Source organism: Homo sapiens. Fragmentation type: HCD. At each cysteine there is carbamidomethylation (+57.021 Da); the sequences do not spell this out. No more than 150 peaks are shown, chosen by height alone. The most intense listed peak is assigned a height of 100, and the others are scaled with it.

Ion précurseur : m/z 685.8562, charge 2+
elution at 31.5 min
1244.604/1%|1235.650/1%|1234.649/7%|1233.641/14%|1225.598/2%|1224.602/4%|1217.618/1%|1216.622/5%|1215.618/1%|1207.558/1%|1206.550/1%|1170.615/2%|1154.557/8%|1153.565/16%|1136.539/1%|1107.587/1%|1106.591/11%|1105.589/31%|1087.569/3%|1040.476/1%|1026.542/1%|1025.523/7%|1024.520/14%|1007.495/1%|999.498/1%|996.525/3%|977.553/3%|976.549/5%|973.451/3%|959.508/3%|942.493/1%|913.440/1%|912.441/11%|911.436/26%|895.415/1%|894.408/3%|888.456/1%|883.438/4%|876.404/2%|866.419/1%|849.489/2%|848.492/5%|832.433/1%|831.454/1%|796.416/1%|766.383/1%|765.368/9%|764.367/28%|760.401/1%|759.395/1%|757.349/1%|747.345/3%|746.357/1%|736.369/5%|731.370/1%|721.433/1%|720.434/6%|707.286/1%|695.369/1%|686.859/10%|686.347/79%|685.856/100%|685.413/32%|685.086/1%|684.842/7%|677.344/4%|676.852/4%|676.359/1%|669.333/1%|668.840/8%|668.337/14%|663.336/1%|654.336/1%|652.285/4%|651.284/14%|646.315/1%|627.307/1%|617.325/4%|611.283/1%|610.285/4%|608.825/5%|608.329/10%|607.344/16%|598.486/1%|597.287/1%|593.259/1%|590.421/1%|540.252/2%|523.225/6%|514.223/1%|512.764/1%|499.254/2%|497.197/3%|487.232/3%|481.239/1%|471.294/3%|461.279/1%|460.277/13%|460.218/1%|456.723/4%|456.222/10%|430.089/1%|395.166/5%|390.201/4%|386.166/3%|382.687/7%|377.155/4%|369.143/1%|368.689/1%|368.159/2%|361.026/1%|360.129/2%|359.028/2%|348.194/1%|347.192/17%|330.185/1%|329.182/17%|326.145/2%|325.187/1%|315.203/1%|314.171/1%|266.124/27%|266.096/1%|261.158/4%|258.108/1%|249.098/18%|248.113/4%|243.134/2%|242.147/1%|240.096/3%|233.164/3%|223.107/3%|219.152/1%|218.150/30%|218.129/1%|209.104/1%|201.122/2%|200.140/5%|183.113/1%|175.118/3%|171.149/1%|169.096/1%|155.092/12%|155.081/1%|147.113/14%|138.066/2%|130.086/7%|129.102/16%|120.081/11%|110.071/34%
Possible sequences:
1. HQEQQIFIEAK | 0.99
PTMs: none | Precursor error: -0.9 ppm | Matched intensity: 71% | Backbone bonds with an ion: 10 of 10
Fragment annotation: 147.113: y1 | 218.150: y2 | 347.192: y3 | 460.277: y4 | 607.344: y5 | 720.434: y6 | 848.492: y7 | 976.549: y8 | 1105.589: y9 | 1233.641: y10 | 617.325: y10^2+ | 266.124: b2 | 395.166: b3 | 523.225: b4 | 651.284: b5 | 326.145: b5^2+ | 764.367: b6 | 382.687: b6^2+ | 911.436: b7 | 456.222: b7^2+ | 1024.520: b8 | 512.764: b8^2+ | 1153.565: b9 | 1224.602: b10 | 129.102: y1-H2O | 130.086: y1-NH3 | 200.140: y2-H2O | 201.122: y2-NH3 | 329.182: y3-H2O | 831.454: y7-NH3 | 1087.569: y9-H2O | 1216.622: y10-NH3 | 248.113: b2-H2O | 249.098: b2-NH3 | 377.155: b3-H2O | 746.357: b6-H2O | 747.345: b6-NH3 | 894.408: b7-NH3 | 1007.495: b8-NH3 | 1136.539: b9-NH3 | 736.369: a6 | 883.438: a7 | 996.525: a8 | 676.852: p-H2O^2+ | 677.344: p-NH3^2+ | 685.856: p^2+ | 233.164: int. IF-CO | 240.096: int. QE-H2O | 243.134: int. IE | 258.108: int. QE | 261.158: int. IF | 314.171: int. IEA | 386.166: int. QEQ | 390.201: int. FIE | 499.254: int. EQQI | 514.223: int. QEQQ | 110.071: Imm-H | 120.081: Imm-F | 219.152: y2 13C | 330.185: y3-H2O 13C | 348.194: y3 13C | 456.723: b7^2+ 13C | 461.279: y4 13C | 652.285: b5 13C | 721.433: y6 13C | 765.368: b6 13C | 849.489: y7 13C | 895.415: b7-NH3 13C | 912.441: b7 13C | 913.440: b7 13C2 | 977.553: y8 13C | 1025.523: b8 13C | 1106.591: y9 13C | 1107.587: y9 13C2 | 1217.618: y10-NH3 13C | 1225.598: b10 13C | 1234.649: y10 13C | 1235.650: y10 13C2